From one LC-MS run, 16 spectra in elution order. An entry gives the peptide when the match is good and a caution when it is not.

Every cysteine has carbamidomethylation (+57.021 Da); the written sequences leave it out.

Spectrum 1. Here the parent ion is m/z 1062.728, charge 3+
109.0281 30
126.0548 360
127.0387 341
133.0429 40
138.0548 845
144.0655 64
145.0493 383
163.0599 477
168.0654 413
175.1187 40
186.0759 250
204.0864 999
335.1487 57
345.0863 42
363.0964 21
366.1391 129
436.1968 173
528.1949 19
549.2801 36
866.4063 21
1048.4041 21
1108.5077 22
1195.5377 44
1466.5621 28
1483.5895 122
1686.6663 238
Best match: DSCESNQN[+1702.5813]ITCR
Chance of being right: 0.90
Annotated peaks: imm. C(cam) 133.0429; HexNAc fragment 138.0548; HexNAc fragment 144.0655; HexNAc-2H2O 168.0654; y1+ 175.1187; HexNAc-H2O 186.0759; HexNAc 204.0864; y2+ 335.1487; b3-H2O+ 345.0863; b3+ 363.0964; HexHexNAc 366.1391; y3+ 436.1968; Hex2HexNAc 528.1949; y4+ 549.2801; b9+ 1048.4041; Y0+ 1483.5895; Y1+ 1686.6663

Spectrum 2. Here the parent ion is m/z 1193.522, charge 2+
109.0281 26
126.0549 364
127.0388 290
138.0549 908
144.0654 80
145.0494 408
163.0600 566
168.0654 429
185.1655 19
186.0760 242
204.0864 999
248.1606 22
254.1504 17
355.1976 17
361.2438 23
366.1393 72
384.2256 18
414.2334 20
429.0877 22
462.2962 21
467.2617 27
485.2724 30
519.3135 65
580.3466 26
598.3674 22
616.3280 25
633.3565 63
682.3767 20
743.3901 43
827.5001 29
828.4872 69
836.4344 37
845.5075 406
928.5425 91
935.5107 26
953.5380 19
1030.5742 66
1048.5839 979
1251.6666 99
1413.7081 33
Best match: IVN[+1540.5285]GTLTK
Chance of being right: 0.90
Annotated peaks: HexNAc fragment 138.0549; HexNAc fragment 144.0654; HexNAc-2H2O 168.0654; a2+ 185.1655; HexNAc-H2O 186.0760; HexNAc 204.0864; y2+ 248.1606; y3+ 361.2438; HexHexNAc 366.1393; b4+ 384.2256; y4+ 462.2962; b5-H2O+ 467.2617; b5+ 485.2724; y5+ 519.3135; b6-H2O+ 580.3466; y6-NH3+ 616.3280; y6+ 633.3565; b7-NH3+ 682.3767; Y0+ 845.5075; Y1+ 1048.5839; Y2+ 1251.6666; Y3+ 1413.7081

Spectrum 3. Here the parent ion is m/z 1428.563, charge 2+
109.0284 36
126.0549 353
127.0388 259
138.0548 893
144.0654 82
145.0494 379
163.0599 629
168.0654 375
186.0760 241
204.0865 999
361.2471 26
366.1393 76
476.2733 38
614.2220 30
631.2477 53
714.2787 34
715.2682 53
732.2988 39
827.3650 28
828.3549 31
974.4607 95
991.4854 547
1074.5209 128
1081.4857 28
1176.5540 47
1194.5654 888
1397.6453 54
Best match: LGACN[+1864.6342]DTLK
Chance of being right: 0.90
Annotated peaks: HexNAc fragment 138.0548; HexNAc fragment 144.0654; HexNAc-2H2O 168.0654; HexNAc-H2O 186.0760; HexNAc 204.0865; y3+ 361.2471; HexHexNAc 366.1393; y4+ 476.2733; b6-NH3+ 614.2220; b6+ 631.2477; b7-H2O+ 714.2787; b7-NH3+ 715.2682; b7+ 732.2988; b8-H2O+ 827.3650; b8-NH3+ 828.3549; Y0+ 991.4854; Y1+ 1194.5654; Y2+ 1397.6453

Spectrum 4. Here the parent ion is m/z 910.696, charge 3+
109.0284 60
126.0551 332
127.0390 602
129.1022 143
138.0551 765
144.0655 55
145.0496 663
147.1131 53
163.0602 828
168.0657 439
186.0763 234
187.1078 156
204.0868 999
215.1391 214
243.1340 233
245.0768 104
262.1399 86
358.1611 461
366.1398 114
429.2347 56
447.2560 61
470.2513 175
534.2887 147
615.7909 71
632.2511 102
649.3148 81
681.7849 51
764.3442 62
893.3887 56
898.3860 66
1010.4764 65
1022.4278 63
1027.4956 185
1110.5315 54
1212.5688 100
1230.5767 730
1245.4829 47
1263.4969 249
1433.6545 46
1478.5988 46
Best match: EN[+1702.5813]NSIHWK
Chance of being right: 0.90
Annotated peaks: y1-H2O+ 129.1022; HexNAc fragment 138.0551; HexNAc fragment 144.0655; y1+ 147.1131; HexNAc-2H2O 168.0657; HexNAc-H2O 186.0763; HexNAc 204.0868; y6+++ 262.1399; HexHexNAc 366.1398; y3+ 470.2513; Y1++ 615.7909; Y0+ 1027.4956; Y1+ 1230.5767; Y2+ 1433.6545

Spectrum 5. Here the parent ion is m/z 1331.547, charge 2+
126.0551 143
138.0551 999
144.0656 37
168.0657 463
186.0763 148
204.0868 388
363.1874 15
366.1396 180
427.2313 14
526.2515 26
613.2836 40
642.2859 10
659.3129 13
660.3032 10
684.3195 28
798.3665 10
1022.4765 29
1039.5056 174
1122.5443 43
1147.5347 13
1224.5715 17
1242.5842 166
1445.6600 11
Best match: AGIN[+1622.5816]ASYSEK
Chance of being right: 0.90
Annotated peaks: HexNAc fragment 138.0551; HexNAc fragment 144.0656; HexNAc-2H2O 168.0657; HexNAc-H2O 186.0763; HexNAc 204.0868; y3+ 363.1874; HexHexNAc 366.1396; b5+ 427.2313; y4+ 526.2515; y5+ 613.2836; b7-H2O+ 659.3129; b7-NH3+ 660.3032; y6+ 684.3195; y7+ 798.3665; Y0+ 1039.5056; Y1+ 1242.5842; Y2+ 1445.6600

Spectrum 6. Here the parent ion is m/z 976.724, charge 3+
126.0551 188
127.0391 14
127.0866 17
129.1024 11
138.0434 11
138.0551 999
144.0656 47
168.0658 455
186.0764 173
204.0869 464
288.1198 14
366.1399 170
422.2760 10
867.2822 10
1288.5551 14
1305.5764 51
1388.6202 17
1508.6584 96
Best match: unknown

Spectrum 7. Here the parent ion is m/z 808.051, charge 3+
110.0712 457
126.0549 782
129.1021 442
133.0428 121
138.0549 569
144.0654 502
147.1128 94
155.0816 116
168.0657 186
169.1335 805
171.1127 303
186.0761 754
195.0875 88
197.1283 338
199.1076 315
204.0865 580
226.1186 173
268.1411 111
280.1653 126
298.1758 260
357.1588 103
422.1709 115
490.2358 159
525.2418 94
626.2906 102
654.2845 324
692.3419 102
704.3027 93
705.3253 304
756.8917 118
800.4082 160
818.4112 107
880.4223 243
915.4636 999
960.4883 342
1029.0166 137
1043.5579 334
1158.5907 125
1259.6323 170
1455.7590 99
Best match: TPVCSGPVTDKPLSQGNSGR with O-linked sugar of composition HexNAc1Hex1 (+365.132 Da); the site is not settled
Chance of being right: 0.90
Annotated peaks: imm. C(cam) 133.0428; HexNAc fragment 138.0549; HexNAc fragment 144.0654; GP internal 155.0816; HexNAc-2H2O 168.0657; PV-CO internal 169.1335; a2+ 171.1127; HexNAc-H2O 186.0761; PV internal 197.1283; b2+ 199.1076; HexNAc 204.0865; b3-H2O+ 280.1653; b3+ 298.1758; PVC internal 357.1588; y5+ 490.2358; y7+ 705.3253; y15++ 756.8917; y16++ 800.4082; y8+ 818.4112; y17++ 880.4223; y9+ 915.4636; Y0++ 1029.0166; y10+ 1043.5579; y11+ 1158.5907; y12+ 1259.6323; y14+ 1455.7590

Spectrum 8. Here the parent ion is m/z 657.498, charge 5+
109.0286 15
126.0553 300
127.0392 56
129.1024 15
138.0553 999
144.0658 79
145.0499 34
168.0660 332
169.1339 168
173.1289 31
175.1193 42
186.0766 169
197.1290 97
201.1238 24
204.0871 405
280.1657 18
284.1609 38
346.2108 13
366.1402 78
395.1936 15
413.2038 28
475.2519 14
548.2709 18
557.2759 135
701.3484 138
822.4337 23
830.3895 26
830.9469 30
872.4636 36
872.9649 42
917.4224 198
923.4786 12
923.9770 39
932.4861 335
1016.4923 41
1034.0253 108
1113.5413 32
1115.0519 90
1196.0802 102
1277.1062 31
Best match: unidentified

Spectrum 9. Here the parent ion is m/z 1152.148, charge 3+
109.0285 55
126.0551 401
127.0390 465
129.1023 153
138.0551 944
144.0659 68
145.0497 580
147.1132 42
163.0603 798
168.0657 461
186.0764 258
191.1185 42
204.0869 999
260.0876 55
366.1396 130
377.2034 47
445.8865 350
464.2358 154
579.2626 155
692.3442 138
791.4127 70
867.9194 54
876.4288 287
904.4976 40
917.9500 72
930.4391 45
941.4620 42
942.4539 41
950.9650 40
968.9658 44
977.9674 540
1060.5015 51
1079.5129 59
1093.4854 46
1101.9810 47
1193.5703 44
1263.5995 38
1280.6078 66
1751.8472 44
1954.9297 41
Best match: KTN[+1702.5813]QSCELVIDSTEK
Chance of being right: 0.90
Annotated peaks: y1-H2O+ 129.1023; HexNAc fragment 138.0551; HexNAc fragment 144.0659; y1+ 147.1132; HexNAc-2H2O 168.0657; HexNAc-H2O 186.0764; HexNAc 204.0869; HexHexNAc 366.1396; y3+ 377.2034; y4+ 464.2358; y5+ 579.2626; y6+ 692.3442; y7+ 791.4127; Y0++ 876.4288; y8+ 904.4976; Y1++ 977.9674; b9+ 1060.5015; Y2++ 1079.5129; y10+ 1193.5703; y11+ 1280.6078; Y0+ 1751.8472; Y1+ 1954.9297

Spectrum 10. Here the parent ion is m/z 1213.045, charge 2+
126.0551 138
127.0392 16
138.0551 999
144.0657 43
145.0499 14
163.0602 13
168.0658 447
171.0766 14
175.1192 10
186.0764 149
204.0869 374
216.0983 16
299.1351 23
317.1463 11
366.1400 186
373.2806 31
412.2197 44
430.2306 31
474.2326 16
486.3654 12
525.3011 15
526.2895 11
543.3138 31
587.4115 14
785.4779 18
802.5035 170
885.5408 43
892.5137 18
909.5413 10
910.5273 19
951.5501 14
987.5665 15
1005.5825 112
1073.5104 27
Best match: N[+1622.5816]TTILLK
Chance of being right: 0.90
Annotated peaks: HexNAc fragment 138.0551; HexNAc fragment 144.0657; HexNAc-2H2O 168.0658; HexNAc-H2O 186.0764; HexNAc 204.0869; b2+ 216.0983; b3-H2O+ 299.1351; b3+ 317.1463; HexHexNAc 366.1400; y3+ 373.2806; b4-H2O+ 412.2197; b4+ 430.2306; y4+ 486.3654; b5-H2O+ 525.3011; b5-NH3+ 526.2895; b5+ 543.3138; y5+ 587.4115; Y0+ 802.5035; Y1+ 1005.5825

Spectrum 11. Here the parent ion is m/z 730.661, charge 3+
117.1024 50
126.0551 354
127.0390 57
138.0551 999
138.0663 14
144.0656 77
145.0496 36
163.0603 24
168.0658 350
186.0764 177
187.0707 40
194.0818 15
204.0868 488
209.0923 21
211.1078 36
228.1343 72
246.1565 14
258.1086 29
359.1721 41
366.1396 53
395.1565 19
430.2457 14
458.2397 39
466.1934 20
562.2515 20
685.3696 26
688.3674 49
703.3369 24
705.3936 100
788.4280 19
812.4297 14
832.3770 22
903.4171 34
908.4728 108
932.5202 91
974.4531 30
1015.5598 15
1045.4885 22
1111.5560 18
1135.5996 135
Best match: VQPFN[+1257.4494]VTK
Chance of being right: 0.90
Annotated peaks: HexNAc fragment 138.0551; HexNAc fragment 144.0656; HexNAc-2H2O 168.0658; HexNAc-H2O 186.0764; HexNAc 204.0868; b2-NH3+ 211.1078; b2+ 228.1343; PFN internal 359.1721; HexHexNAc 366.1396; PFNV internal 458.2397; b6+ 685.3696; y6-NH3+ 688.3674; y6+ 705.3936; Y0+ 932.5202; Y1+ 1135.5996

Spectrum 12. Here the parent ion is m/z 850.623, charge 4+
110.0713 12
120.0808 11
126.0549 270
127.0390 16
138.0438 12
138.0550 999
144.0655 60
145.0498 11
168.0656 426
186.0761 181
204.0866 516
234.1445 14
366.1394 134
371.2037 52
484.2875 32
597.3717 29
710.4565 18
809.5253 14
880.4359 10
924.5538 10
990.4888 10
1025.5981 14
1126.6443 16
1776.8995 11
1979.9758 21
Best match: FTCN[+1622.5816]QTTDVIIIHSK
Chance of being right: 0.90
Annotated peaks: imm. H 110.0713; imm. F 120.0808; HexNAc fragment 138.0550; HexNAc fragment 144.0655; HexNAc-2H2O 168.0656; HexNAc-H2O 186.0761; HexNAc 204.0866; y2+ 234.1445; HexHexNAc 366.1394; y3+ 371.2037; y4+ 484.2875; y5+ 597.3717; y6+ 710.4565; y7+ 809.5253; y8+ 924.5538; Y1++ 990.4888; y9+ 1025.5981; y10+ 1126.6443; Y0+ 1776.8995; Y1+ 1979.9758

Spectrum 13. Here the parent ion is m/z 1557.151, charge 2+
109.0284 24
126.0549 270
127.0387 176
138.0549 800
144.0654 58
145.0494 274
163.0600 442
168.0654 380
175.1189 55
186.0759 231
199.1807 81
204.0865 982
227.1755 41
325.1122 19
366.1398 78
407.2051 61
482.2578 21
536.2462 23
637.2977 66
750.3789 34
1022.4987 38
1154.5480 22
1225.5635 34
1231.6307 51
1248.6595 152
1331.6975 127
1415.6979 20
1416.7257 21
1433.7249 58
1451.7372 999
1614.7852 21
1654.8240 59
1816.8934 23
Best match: LIASN[+1864.6342]ITETMR
Chance of being right: 0.90
Annotated peaks: HexNAc fragment 138.0549; HexNAc fragment 144.0654; HexNAc-2H2O 168.0654; y1+ 175.1189; HexNAc-H2O 186.0759; a2+ 199.1807; HexNAc 204.0865; b2+ 227.1755; HexHexNAc 366.1398; y3+ 407.2051; b5-NH3+ 482.2578; y4+ 536.2462; y5+ 637.2977; y6+ 750.3789; y9+ 1022.4987; Y0+ 1248.6595; Y1+ 1451.7372; Y2+ 1654.8240; Y3+ 1816.8934

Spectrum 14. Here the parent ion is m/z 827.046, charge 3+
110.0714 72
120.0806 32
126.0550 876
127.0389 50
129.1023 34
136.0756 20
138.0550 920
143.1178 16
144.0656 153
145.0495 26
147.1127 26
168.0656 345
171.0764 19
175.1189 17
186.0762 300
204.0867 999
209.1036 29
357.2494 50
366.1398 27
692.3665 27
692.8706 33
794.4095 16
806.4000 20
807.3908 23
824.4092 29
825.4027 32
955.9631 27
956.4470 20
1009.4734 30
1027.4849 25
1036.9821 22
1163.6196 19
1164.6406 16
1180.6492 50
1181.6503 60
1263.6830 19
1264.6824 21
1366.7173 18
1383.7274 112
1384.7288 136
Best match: HAN[+1298.4760]WTLTPLK
Chance of being right: 0.90
Annotated peaks: imm. H 110.0714; y1-H2O+ 129.1023; HexNAc fragment 138.0550; HexNAc fragment 144.0656; y1+ 147.1127; HexNAc-2H2O 168.0656; HexNAc-H2O 186.0762; HexNAc 204.0867; b2+ 209.1036; y3+ 357.2494; HexHexNAc 366.1398; Y1++ 692.3665; Y1++ M+1 692.8706; b7-H2O+ 806.4000; b7-NH3+ 807.3908; b7+ 824.4092; Y4++ 955.9631; Y5++ 1036.9821; Y0+ 1180.6492; Y0+ M+1 1181.6503; Y1+ 1383.7274; Y1+ M+1 1384.7288

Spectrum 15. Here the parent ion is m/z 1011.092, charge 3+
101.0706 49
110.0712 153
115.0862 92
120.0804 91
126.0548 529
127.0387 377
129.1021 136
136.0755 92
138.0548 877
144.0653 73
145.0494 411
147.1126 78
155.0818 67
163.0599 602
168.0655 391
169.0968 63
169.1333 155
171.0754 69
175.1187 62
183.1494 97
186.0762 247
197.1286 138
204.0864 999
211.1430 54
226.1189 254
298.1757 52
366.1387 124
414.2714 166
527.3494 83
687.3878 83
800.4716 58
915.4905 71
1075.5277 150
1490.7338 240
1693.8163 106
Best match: N[+1540.5285]STLCDLCIGPLK
Chance of being right: 0.90
Annotated peaks: y1-H2O+ 129.1021; HexNAc fragment 138.0548; HexNAc fragment 144.0653; y1+ 147.1126; GP internal 155.0818; HexNAc-2H2O 168.0655; PL-CO internal 183.1494; HexNAc-H2O 186.0762; HexNAc 204.0864; PL internal 211.1430; HexHexNAc 366.1387; y4+ 414.2714; y5+ 527.3494; y6+ 687.3878; y7+ 800.4716; y8+ 915.4905; y9+ 1075.5277; Y0+ 1490.7338; Y1+ 1693.8163

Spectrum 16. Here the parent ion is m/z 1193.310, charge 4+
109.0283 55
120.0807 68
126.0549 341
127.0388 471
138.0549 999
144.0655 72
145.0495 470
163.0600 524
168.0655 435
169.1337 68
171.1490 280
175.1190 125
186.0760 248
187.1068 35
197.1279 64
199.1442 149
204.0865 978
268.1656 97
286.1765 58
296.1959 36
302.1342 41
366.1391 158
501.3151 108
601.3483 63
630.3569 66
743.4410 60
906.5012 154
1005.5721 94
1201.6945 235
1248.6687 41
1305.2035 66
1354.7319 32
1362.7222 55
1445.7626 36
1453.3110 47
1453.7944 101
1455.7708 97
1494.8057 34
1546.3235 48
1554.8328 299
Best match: no reliable match

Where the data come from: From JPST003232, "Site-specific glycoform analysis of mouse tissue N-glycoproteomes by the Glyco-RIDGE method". The sample analysed here came from Mus musculus. The study maps site-specific N-glycoforms across six mouse tissues (kidney, liver, pancreas, spleen, stomach, testis) to compare glycan heterogeneity between tissues. It uses an MS1-based glycopeptide detection method (Glyco-RIDGE). Glycopeptides were desialylated and some were fractionated on reversed-phase (ODS) before LC-MS. Sample conditions: material: liver. The digest was prepared with trypsin. The spectra were recorded on LTQ Orbitrap Velos.